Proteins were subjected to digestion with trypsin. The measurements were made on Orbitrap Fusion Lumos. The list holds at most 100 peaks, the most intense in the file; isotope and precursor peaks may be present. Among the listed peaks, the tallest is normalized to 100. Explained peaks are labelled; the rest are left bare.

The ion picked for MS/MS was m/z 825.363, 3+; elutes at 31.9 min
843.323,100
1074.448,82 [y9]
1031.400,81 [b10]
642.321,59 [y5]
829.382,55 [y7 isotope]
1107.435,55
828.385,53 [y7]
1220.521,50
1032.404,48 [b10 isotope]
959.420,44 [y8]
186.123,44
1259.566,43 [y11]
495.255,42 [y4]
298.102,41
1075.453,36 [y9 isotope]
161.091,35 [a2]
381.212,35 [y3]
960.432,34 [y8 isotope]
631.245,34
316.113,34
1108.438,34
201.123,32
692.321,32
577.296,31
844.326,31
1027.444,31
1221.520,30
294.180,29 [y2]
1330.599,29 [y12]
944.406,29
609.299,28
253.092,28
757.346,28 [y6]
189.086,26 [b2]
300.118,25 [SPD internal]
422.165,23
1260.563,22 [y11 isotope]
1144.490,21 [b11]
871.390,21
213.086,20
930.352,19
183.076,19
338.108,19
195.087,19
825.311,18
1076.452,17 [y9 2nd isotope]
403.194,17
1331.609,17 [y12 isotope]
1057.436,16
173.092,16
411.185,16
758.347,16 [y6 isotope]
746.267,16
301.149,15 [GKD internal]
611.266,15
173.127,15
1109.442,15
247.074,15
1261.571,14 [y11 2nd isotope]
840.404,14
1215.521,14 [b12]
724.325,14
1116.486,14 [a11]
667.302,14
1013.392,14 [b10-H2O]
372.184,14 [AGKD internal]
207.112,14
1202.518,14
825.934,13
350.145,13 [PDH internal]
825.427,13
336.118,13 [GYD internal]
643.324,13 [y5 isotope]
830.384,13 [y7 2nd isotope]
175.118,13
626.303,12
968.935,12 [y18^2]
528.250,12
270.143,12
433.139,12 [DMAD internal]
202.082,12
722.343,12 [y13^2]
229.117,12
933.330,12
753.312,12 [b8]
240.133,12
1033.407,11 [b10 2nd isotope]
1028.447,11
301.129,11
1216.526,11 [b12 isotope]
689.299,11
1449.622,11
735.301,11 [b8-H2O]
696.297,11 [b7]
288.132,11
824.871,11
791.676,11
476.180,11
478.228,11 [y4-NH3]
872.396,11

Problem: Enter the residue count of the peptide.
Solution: It contains 23 residues.

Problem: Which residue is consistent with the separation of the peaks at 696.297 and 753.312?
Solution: The spacing comes out at 57.015. That corresponds to glycine (G), residue mass 57.021.

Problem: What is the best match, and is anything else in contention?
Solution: TSPDHGTGYDIAGKDMADFNSFK, probability 0.99

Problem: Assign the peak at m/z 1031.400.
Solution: At m/z 1031.400: b10, corresponding to the first 10 residues (TSPDHGTGYD), charge 1+.

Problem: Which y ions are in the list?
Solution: y2, y3, y4, y5, y6, y7, y8, y9, y11, y12, y13 and y18.